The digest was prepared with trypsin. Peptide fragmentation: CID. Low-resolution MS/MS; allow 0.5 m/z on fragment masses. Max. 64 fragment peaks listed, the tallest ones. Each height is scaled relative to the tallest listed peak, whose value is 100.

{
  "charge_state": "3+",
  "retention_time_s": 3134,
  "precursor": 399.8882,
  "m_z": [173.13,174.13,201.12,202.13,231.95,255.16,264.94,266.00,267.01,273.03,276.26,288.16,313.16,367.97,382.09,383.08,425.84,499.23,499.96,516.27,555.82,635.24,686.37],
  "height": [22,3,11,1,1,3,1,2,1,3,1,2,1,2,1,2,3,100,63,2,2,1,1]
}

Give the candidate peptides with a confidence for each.
- SLFDAIFKTVG, 0.99

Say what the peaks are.
173.13 (a2); 201.12 (b2); 425.84 (y8(2+)); 499.23 (y9(2+))

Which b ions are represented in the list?
b2.

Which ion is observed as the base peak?
m/z 499.23 is due to y9(2+), that is, the last 9 residues (FDAIFKTVG), charge 2+.

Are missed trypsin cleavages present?
1 (after K8).

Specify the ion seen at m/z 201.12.
It is b2 at m/z 201.12: the first 2 residues (SL), charge 1+.